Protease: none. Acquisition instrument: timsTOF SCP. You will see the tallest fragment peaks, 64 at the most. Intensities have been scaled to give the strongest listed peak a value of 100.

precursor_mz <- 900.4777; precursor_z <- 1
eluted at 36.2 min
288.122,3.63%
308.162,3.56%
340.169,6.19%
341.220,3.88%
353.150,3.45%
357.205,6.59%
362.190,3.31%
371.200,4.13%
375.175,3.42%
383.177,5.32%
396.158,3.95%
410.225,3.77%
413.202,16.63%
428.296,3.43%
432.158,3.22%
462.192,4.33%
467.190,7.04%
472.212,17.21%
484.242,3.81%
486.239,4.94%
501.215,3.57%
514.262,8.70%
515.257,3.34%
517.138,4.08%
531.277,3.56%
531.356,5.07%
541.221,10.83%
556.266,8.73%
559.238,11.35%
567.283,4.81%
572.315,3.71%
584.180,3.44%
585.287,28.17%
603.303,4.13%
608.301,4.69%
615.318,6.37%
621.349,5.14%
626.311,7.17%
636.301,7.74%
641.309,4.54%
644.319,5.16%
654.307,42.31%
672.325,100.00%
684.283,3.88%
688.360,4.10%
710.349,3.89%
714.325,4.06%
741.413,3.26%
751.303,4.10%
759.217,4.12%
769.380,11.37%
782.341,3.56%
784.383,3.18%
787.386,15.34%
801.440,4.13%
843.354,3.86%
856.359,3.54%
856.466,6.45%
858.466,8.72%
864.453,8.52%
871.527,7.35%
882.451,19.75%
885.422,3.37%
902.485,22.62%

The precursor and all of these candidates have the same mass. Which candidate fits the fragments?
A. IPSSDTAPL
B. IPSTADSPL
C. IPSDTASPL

C fits best. Matching b and y ions: 4 for A, 5 for B and 7 for C.

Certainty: almost certain, 99%
Peak identities: b7 (672.325), b7-H2O (654.307), b6 (585.287), p-H2O (882.451), int(PSDTA) (472.212), b4 (413.202), y8 (787.386), b8 (769.380), int(PSDTAS) (559.238), b5 (514.262), b6-H2O (567.283), y6 (603.303), int(DTA) (288.122), b5 isotope (515.257)